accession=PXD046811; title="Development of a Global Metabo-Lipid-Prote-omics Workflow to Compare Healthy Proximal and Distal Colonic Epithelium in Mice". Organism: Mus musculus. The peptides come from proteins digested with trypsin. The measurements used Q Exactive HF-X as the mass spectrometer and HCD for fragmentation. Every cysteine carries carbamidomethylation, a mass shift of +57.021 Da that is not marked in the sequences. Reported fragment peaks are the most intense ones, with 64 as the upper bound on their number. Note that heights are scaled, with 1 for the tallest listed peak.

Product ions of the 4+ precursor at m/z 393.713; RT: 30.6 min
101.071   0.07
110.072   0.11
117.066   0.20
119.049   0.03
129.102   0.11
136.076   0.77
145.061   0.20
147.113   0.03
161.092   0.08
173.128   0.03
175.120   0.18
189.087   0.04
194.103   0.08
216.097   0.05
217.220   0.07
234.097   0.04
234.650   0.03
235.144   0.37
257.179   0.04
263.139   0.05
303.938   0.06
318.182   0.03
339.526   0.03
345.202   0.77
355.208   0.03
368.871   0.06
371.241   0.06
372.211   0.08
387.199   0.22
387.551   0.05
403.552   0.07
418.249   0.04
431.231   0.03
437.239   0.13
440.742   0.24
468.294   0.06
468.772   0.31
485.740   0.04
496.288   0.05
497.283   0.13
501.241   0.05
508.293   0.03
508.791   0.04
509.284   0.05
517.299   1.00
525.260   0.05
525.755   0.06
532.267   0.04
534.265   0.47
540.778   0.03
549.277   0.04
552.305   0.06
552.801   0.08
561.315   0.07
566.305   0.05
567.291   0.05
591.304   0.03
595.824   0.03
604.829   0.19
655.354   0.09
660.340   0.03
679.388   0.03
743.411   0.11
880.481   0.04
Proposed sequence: YVTSQIHGARPGASK
Match probability: 99%
Alternative assignments: none in contention
Modifications: none
Elemental formula: C68H110N22O21
Calculated monoisotopic mass: 1570.8216 Da
Backbone bonds with an ion: 7 of 14
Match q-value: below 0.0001
Protein: von Willebrand factor (Vwf, Q8CIZ8)
Location: 1780-1794
Species: Mus musculus
Stretches of unproven order: Y1-V2, G8-S14
Explained peaks: 101.071 Imm-Q | 110.072 Imm-H | 129.102 y_1-H2O | 136.076 Imm-Y | 147.113 y_1 | 216.097 int GAS | 235.144 a_2 | 263.139 b_2 | 372.211 y_8^2 | 403.552 y_12^3 | 437.239 y_13^3 | 440.742 y_9^2 | 497.283 y_10^2 | 552.305 y_11-H2O^2 | 552.801 y_11-NH3^2 | 561.315 y_11^2 | 595.824 y_12-H2O^2 | 604.829 y_12^2 | 655.354 y_13^2 | 743.411 y_8 | 880.481 y_9